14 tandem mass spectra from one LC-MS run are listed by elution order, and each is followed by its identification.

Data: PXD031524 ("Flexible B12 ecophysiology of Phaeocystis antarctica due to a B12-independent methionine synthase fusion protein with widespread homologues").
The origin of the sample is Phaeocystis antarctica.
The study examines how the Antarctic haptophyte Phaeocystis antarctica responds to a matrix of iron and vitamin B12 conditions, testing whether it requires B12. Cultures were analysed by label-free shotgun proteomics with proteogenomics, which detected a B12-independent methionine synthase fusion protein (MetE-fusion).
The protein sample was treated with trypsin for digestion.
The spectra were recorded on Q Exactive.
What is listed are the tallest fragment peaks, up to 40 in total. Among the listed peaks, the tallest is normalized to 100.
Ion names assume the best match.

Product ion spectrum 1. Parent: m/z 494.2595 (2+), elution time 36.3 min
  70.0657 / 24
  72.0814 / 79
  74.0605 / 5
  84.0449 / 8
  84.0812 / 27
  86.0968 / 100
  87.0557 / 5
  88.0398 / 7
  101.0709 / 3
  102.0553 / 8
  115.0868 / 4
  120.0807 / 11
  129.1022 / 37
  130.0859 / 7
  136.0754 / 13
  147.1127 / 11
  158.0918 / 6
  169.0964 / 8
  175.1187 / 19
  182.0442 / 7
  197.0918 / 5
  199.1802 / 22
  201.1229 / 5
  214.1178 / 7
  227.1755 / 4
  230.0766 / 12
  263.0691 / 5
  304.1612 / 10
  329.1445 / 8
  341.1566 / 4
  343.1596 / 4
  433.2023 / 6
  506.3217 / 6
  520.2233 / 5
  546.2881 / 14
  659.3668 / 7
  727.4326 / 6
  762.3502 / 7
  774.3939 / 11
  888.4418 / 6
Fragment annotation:
y1 +R	175.1187
y2 +E	304.1612
y3 +E	433.2023
y4 +L	546.2881
y5 +L	659.3668
y6 +D	774.3939
y7 +N	888.4418
b2 +VN	214.1178
b3 +D	329.1445
y1-NH3	158.0918
b2-NH3	197.0918
internal LL-CO	199.1802
internal LL	227.1755
internal ND	230.0766
internal NDL	343.1596
V immonium	72.0814
E-H2O immonium	84.0449
L/I immonium	86.0968
N immonium	87.0557
D immonium	88.0398
E immonium	102.0553
Assignment: VNDLLEER - near certain, 99%
Chemical formula: C41H70N12O16
Precursor error: +1.2 ppm
Protein match: Cysteinyl-tRNA ligase anticodon binding domain-containing protein (PANT1444_LOCUS10316, A0A7S0EQ48)
Protein positions: 73-80

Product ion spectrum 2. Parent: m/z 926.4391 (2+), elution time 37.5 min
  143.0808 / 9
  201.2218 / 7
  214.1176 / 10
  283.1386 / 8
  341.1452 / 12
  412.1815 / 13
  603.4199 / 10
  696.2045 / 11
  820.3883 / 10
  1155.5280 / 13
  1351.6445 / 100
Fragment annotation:
y11	1155.5280
y13 +PV	1351.6445
b2 +AA	143.0808
b3 +A	214.1176
Assignment: AAAASEPVYTASSAEEAAR - very likely, 90%
Chemical formula: C77H122N22O31
Precursor error: -0.5 ppm
Protein match: SHSP domain-containing protein (PANT1444_LOCUS12470, A0A7S0ES48)
Protein positions: 384-402

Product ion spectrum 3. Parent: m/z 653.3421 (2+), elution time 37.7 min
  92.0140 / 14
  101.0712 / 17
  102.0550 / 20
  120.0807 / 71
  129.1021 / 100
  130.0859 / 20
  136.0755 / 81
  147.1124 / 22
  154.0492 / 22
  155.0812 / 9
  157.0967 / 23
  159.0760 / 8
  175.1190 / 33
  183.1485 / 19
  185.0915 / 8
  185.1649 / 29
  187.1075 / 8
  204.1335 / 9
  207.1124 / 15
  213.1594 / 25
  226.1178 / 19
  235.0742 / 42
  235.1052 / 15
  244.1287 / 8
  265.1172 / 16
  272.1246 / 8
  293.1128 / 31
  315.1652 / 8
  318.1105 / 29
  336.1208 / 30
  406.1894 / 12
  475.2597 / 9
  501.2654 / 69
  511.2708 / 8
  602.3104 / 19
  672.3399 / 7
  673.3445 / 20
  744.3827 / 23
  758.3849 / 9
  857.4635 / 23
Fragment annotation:
y1 +K	147.1124
y2 +G	204.1335
y5 +PAE	501.2654
y6 +T	602.3104
y7 +A	673.3445
y8 +A	744.3827
y9 +L	857.4635
b2 +SM[Oxidation]	235.0742
b3 +T	336.1208
y1-H2O	129.1021
y1-NH3	130.0859
y2-NH3	187.1075
y3-H2O	315.1652
b3-CH4SO	272.1246
b3-H2O	318.1105
internal AAT-H2O	226.1178
internal AAT	244.1287
internal M[Oxidation]TLL	475.2597
E immonium	102.0550
Assignment: SM[Oxidation]TLLAATPAEGK - near certain, 99%
Chemical formula: C55H96N14O20S
Precursor error: +3.9 ppm
Protein match: Uncharacterized protein (PANT1444_LOCUS11138, A0A7S0ENI5)
Protein positions: 17-29

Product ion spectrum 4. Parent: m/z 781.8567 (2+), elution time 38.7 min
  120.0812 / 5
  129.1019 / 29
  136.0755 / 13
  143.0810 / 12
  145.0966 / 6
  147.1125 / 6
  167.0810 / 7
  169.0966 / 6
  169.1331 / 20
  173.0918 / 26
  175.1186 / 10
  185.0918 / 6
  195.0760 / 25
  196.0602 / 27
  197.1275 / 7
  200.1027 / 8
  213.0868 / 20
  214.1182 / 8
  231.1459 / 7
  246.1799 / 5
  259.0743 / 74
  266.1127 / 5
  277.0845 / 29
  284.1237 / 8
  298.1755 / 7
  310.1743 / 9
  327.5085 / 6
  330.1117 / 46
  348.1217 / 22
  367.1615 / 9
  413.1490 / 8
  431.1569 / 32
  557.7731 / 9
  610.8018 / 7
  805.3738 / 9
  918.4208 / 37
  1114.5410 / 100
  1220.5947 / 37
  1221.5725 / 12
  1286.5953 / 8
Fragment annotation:
y1 +K	147.1125
y2 +Y	310.1743
y7	918.4208
y9 +PV	1114.5410
y9++	557.7731
b2 +EM[Oxidation]	277.0845
b3 +A	348.1217
y1-H2O	129.1019
b2-CH4SO	213.0868
b2-H2O	259.0743
b3-CH4SO	284.1237
b3-H2O	330.1117
b4-H2O	431.1569
internal AT-CO	145.0966
internal PV-CO	169.1331
internal AT	173.0918
internal PV	197.1275
internal TPV	298.1755
Y immonium	136.0755
Assignment: EM[Oxidation]ATPVTSYEQYK - near certain, 99%
Chemical formula: C68H103N15O25S
Precursor error: +1.2 ppm
Protein match: Uncharacterized protein (PANT1444_LOCUS16853, A0A7S0F3G3)
Protein positions: 186-198

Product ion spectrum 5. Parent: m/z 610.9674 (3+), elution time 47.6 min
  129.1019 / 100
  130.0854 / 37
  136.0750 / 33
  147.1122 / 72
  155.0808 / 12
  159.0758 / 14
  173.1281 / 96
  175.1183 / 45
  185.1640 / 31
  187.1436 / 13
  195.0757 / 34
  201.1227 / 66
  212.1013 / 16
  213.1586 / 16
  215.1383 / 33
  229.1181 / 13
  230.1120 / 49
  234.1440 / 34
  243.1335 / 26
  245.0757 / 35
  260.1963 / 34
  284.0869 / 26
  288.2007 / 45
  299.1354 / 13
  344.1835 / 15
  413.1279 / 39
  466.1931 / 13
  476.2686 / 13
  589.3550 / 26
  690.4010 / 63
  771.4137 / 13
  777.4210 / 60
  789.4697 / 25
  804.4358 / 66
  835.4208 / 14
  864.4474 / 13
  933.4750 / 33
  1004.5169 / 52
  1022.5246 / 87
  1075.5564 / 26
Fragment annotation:
y1 +K	147.1122
y2 +L	260.1963
y3++ +I	187.1436
y7	804.4358
y8 +E	933.4750
y9 +A	1004.5169
y10 +A	1075.5564
b2 +TQ	230.1120
y1-H2O	129.1019
y1-NH3	130.0854
b2-H2O	212.1013
Assignment: TQELM[Oxidation]HAAETTNDILK - near certain, 99%
Chemical formula: C76H127N21O29S
Precursor error: -1.4 ppm

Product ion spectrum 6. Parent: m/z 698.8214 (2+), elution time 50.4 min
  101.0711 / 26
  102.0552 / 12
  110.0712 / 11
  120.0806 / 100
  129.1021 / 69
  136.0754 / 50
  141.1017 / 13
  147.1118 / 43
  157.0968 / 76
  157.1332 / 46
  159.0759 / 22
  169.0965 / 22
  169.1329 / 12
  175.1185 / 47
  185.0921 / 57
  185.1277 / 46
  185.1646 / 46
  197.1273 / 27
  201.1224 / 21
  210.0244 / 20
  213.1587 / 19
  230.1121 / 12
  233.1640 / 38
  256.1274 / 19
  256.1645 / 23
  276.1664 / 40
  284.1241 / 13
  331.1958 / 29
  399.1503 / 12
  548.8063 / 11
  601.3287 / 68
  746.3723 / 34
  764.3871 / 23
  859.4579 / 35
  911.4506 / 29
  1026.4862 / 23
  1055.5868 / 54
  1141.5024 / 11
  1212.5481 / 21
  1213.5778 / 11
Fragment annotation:
y1 +R	175.1185
y2 +T	276.1664
y5 +PVE	601.3287
y6 +Y	764.3871
y7 +F	911.4506
y8 +D	1026.4862
y9 +D	1141.5024
y10 +A	1212.5481
b2 +SP	185.0921
b3 +A	256.1274
y6-H2O	746.3723
a2	157.0968
internal PA-CO	141.1017
internal PA	169.0965
internal PV-CO	169.1329
internal PV	197.1273
internal PAD	284.1241
internal PADD	399.1503
E immonium	102.0552
F immonium	120.0806
Y immonium	136.0754
Assignment: SPADDFYPVETR - near certain, 99%
Chemical formula: C62H89N15O22
Precursor error: -1.7 ppm
Protein match: VCBS repeat-containing protein (PANT1444_LOCUS15376, A0A7S0EZN5)
Protein positions: 364-375

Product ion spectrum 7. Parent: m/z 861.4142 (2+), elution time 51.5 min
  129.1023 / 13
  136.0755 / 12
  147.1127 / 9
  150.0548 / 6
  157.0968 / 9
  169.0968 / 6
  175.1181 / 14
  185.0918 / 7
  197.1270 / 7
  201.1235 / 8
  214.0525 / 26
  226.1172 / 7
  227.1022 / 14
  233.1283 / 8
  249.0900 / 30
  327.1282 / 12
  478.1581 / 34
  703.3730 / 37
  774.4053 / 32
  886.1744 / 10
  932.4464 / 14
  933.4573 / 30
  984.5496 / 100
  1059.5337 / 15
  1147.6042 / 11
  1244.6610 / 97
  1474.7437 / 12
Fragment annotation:
y1 +R	175.1181
y7	703.3730
y8 +A	774.4053
y10 +PL	984.5496
y11 +Y	1147.6042
y12 +P	1244.6610
b2 +TM[Oxidation]	249.0900
b4 +ND	478.1581
b2-CH4SO	185.0918
internal NDP	327.1282
Y immonium	136.0755
Assignment: TM[Oxidation]NDPYPLAGAEVATR - very likely, 90%
Chemical formula: C73H116N20O26S
Precursor error: +2.8 ppm
Protein match: Uncharacterized protein (PANT1444_LOCUS10575, A0A7S0HII1)
Protein positions: 280-295

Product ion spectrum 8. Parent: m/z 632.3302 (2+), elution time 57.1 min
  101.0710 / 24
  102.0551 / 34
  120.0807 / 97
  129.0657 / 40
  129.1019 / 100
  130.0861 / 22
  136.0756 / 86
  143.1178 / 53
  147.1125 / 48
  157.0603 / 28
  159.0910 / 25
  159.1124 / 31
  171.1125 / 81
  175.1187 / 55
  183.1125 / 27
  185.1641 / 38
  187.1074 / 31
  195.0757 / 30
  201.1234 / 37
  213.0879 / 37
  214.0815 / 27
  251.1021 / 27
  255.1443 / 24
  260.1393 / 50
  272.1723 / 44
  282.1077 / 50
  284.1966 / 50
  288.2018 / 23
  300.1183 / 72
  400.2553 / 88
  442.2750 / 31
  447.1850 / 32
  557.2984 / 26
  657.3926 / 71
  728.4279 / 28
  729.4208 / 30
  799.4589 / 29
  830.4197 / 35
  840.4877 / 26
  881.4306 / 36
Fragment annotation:
y1 +K	147.1125
y7	657.3926
y8 +A	728.4279
y9 +A	799.4589
y1-H2O	129.1019
y1-NH3	130.0861
b2-H2O	213.0879
b3-H2O	300.1183
b4-H2O	447.1850
a1	102.0551
F immonium	120.0807
Assignment: [Acetyl]-STSFAAPAGLATK - very likely, 90%
Chemical formula: C56H90N14O19
Precursor error: -3.8 ppm
Protein match: Thioredoxin domain-containing protein (PANT1444_LOCUS19807, A0A7S0NEU8)
Protein positions: 2-14

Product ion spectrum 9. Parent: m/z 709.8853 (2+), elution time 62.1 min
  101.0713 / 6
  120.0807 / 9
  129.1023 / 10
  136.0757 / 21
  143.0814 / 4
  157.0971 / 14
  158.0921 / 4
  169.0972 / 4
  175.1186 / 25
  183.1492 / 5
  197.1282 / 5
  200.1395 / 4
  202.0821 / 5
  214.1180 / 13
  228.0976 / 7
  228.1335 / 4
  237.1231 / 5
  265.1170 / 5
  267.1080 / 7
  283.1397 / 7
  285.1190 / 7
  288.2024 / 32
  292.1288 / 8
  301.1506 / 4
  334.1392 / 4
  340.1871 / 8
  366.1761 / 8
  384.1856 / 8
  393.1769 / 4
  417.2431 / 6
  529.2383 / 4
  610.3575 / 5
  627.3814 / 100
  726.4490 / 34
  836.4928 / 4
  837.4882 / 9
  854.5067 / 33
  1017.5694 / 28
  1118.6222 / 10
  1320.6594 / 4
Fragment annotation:
y1 +R	175.1186
y2 +I	288.2024
y3 +E	417.2431
y5 +PI	627.3814
y6 +V	726.4490
y7 +Q	854.5067
y8 +Y	1017.5694
y9 +T	1118.6222
b2 +VG	157.0971
b3 +G	214.1180
b4 +S	301.1506
y1-NH3	158.0921
y5-NH3	610.3575
y7-H2O	836.4928
y7-NH3	837.4882
b4-H2O	283.1397
b5-H2O	384.1856
a2	129.1023
internal VP	197.1282
internal QV-CO	200.1395
internal GGS	202.0821
internal QV	228.1335
internal TY-CO	237.1231
internal TY	265.1170
internal YQ	292.1288
internal PIE	340.1871
internal TYQ	393.1769
Q immonium	101.0713
Y immonium	136.0757
Assignment: VGGSTYQVPIEIR - near certain, 99%
Chemical formula: C63H103N17O20
Precursor error: -0.3 ppm
Protein match: Ribosomal protein S7 (rps7, G9FI85)
Protein positions: 80-92

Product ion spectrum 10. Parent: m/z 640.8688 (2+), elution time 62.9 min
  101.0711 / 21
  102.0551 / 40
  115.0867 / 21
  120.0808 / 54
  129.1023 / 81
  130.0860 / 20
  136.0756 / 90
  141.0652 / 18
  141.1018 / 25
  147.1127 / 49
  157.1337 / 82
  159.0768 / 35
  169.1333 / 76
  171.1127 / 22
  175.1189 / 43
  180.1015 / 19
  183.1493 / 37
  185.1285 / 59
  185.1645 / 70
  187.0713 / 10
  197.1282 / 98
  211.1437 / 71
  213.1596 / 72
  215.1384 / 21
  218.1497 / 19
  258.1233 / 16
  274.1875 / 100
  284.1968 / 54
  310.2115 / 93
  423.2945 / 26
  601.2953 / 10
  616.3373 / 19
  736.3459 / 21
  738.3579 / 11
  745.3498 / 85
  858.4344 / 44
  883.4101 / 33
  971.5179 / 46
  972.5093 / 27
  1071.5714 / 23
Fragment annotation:
y1 +R	175.1189
y2 +V	274.1875
y5 +PDD	601.2953
y7 +GS	745.3498
y8 +L	858.4344
y9 +I	971.5179
b2 +IP	211.1437
b3 +V	310.2115
b4 +I	423.2945
a2	183.1493
internal ILG	284.1968
Assignment: IPVILGSPDDVR - very likely, 90%
Chemical formula: C57H97N15O18
Precursor error: +7.4 ppm
Protein match: fructose-bisphosphatase (PANT1444_LOCUS8396, A0A7S0HLS7)
Protein positions: 408-419

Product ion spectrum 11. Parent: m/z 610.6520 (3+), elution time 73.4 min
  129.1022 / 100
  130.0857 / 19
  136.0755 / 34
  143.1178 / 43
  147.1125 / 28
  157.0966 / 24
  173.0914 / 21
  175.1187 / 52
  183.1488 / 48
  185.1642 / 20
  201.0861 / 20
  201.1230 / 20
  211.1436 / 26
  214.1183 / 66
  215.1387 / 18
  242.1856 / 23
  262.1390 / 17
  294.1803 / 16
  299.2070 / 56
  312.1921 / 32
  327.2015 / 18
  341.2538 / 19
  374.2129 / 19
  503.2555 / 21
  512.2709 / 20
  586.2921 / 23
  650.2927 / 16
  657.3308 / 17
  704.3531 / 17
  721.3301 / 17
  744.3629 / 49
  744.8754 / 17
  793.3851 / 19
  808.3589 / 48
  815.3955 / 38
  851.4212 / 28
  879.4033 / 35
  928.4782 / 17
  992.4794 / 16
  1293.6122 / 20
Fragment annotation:
y1 +R	175.1187
y3 +AQ	374.2129
y4 +E	503.2555
y5 +M[Oxidation]	650.2927
y6 +A	721.3301
y7 +S	808.3589
y8 +A	879.4033
y9 +L	992.4794
y12 +TAE	1293.6122
b2 +VG	157.0966
b3 +G	214.1183
b4 +I	327.2015
y5-CH4SO	586.2921
y6-CH4SO	657.3308
y7-CH4SO	744.3629
y8-CH4SO	815.3955
y9-CH4SO	928.4782
a2	129.1022
a4	299.2070
internal PIT-H2O	294.1803
internal PIT	312.1921
internal PITAE	512.2709
Assignment: VGGIPITAELASAM[Oxidation]EAQR - near certain, 99%
Chemical formula: C77H132N22O27S
Precursor error: -0.6 ppm
Protein match: Lactate/malate dehydrogenase C-terminal domain-containing protein (PANT1444_LOCUS18925, A0A7S0NDM3)
Protein positions: 322-339

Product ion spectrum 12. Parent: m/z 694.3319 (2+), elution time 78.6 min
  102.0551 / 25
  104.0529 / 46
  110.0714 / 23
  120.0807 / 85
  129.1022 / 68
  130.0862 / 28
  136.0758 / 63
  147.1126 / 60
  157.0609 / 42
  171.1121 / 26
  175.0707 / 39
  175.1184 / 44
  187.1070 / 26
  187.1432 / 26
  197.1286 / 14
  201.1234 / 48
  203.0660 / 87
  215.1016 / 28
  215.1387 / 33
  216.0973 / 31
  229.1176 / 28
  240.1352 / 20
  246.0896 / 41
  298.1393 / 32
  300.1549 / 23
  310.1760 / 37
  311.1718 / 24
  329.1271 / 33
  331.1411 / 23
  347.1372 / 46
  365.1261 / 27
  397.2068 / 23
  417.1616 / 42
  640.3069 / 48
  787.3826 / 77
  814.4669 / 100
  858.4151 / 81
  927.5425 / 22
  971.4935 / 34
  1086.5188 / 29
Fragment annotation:
y1 +K	147.1126
y2 +Y	310.1760
y5 +GC[Carbamidomethyl]L	640.3069
y6 +F	787.3826
y7 +A	858.4151
y8 +L	971.4935
y9 +D	1086.5188
b2 +SD	203.0660
b4 +VD	417.1616
y1-H2O	129.1022
y1-NH3	130.0862
a2	175.0707
internal DV-CO	187.1070
internal DL-CO	201.1234
internal DV	215.1016
internal DL	229.1176
internal DLA	300.1549
internal GC[Carbamidomethyl]L	331.1411
internal FGC[Carbamidomethyl]	365.1261
F immonium	120.0807
Y immonium	136.0758
Assignment: SDVDLAFGC[Carbamidomethyl]LYK - near certain, 99%
Chemical formula: C62H94N14O20S
Precursor error: +0.2 ppm

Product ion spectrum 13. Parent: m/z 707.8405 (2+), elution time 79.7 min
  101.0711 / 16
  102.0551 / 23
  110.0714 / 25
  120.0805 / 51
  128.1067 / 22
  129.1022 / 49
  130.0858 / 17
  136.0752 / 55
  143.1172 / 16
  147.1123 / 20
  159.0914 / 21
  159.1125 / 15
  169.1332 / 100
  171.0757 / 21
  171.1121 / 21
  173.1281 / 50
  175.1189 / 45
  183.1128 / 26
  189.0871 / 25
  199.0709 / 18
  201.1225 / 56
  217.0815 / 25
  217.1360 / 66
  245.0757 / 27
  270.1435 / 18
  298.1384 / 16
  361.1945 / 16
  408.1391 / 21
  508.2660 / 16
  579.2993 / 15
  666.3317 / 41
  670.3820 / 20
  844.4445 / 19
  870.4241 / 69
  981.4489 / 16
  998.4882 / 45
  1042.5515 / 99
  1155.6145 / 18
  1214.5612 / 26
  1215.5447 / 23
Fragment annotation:
y1 +R	175.1189
y2 +W	361.1945
y3 +F	508.2660
y4 +A	579.2993
y5 +S	666.3317
y7 +GF	870.4241
y8 +Q	998.4882
y10 +SE	1214.5612
b2 +VT	201.1225
y8-NH3	981.4489
b2-H2O	183.1128
b3-H2O	270.1435
a2	173.1281
Q immonium	101.0711
E immonium	102.0551
F immonium	120.0805
W immonium	159.0914
Assignment: VTSEQGFSAFWR - near certain, 99%
Chemical formula: C65H91N17O19
Precursor error: -0.9 ppm
Protein match: ADP/ATP translocase (PANT1444_LOCUS9932, A0A7S0HHP4)
Protein positions: 111-122

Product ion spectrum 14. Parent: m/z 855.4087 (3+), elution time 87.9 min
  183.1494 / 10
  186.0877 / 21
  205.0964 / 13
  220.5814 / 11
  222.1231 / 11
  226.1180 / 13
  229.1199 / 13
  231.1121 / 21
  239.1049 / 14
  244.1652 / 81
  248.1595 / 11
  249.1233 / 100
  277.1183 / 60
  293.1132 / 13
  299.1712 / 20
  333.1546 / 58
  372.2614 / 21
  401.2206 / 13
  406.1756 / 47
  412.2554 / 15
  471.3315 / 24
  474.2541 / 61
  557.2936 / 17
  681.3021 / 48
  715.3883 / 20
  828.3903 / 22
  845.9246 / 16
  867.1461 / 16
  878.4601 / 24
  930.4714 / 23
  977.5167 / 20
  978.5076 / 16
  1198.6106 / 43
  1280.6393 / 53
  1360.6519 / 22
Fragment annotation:
y2 +PK	244.1652
y3 +K	372.2614
y4 +V	471.3315
y6 +ED	715.3883
y7 +Y	878.4601
y8 +V	977.5167
y11 +TSD	1280.6393
b2 +EF	277.1183
b3-H2O	406.1756
a2	249.1233
internal GQ	186.0877
internal FG	205.0964
internal YE	293.1132
internal GQL	299.1712
internal FGQ	333.1546
internal GQLL	412.2554
Assignment: EFFGQLLSSQM[Oxidation]TSDVYEDVKPK - very likely, 90%
Chemical formula: C114H174N26O39S
Precursor error: -4.3 ppm
Protein match: Uncharacterized protein (PANT1444_LOCUS4336, A0A7S0E676)
Protein positions: 176-197